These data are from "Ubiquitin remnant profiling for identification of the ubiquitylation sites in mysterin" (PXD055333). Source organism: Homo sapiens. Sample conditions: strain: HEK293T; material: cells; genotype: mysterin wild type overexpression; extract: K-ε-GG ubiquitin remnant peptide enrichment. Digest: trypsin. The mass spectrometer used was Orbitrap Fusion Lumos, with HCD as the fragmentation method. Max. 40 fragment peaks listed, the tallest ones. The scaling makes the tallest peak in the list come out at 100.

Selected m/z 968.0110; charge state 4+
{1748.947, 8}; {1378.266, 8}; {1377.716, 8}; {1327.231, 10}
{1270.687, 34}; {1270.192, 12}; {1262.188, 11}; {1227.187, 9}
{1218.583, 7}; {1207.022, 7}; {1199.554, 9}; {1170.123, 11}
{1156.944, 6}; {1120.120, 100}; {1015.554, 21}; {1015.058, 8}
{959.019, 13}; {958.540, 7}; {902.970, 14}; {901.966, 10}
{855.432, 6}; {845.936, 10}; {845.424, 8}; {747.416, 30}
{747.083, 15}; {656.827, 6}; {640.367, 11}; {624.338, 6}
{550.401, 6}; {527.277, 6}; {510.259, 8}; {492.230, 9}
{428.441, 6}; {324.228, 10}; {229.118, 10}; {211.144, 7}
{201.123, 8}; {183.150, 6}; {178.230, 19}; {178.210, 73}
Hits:
- VELNALMTDETISNVPILILGNK[GG]IDRTDAISEEK (90%)
Mods: a diglycine remnant of ubiquitin on K23
Intensity explained: 52%
Cleavages seen: 9 of 33
Protein match: Small COPII coat GTPase SAR1A (SAR1A, Q9NR31)
Location: 113-146
Organism: Homo sapiens
Precursor neutral mass: 3868.015 Da
Stretches of unproven order: V1-E2, L3-A5, M7-I12, S13-V15, P16-I17, G21-I30, S31-K34
What each peak is:
492.230  y4
845.424  y14++
901.966  y15++ +L
1015.058  y17++ +LI
1120.120  y19++ +PI
747.083  y19+++
1270.192  y22++ +SNV
229.118  b2 +VE
527.277  b5 +LNA
640.367  b6 +L
510.259  b5-NH3
855.432  b8-NH3
1199.554  b11-H2O
201.123  a2
324.228  internal PIL
550.401  internal PILIL
747.416  y19+++ iso1
1270.687  y22++ iso1